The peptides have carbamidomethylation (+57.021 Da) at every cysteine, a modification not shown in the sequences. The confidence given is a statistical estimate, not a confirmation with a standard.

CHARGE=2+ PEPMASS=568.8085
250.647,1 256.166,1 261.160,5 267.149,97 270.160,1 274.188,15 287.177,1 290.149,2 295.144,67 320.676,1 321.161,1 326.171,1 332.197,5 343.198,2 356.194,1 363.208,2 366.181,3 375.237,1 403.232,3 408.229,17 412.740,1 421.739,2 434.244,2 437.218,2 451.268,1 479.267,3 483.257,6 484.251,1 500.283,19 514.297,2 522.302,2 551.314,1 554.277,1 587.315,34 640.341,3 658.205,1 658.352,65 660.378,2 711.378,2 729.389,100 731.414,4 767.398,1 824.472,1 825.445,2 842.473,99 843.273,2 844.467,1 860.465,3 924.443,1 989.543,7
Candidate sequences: {"FFLAASPEVR": "high"}
Modifications: none | Molecular formula: C54H81N13O14 | Calculated monoisotopic mass: 1135.6026 Da | Share of listed intensity explained: 93% | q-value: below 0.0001 | Source protein: Cytidylate kinase (cmk, Q1D557) | Neutral mass: 1135.602 Da
Ions assigned: 256.17 [internal LAA], 261.16 [internal FL], 267.15 [a2], 274.19 [y2], 295.14 [b2], 320.68 [y6-H2O++], 326.17 [internal PEV], 332.20 [internal FLA], 343.20 [internal LAAS], 356.19 [y7-H2O++], 403.23 [y3], 408.23 [b3], 412.74 [y8-H2O++], 421.74 [y8++], 451.27 [a4], 479.27 [b4], 483.26 [y4-NH3], 500.28 [y4], 587.32 [y5], 640.34 [y6-H2O], 658.35 [y6], 711.38 [y7-H2O], 729.39 [y7], 825.45 [y8-NH3], 842.47 [y8], 989.54 [y9]

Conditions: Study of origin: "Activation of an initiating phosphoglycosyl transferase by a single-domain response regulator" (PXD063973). Sample origin: Myxococcus xanthus DK 1622. Sample conditions: strain: DK1622 background; material: cells. Proteolysis was carried out with trypsin. Acquired on Orbitrap Exploris 480 with HCD.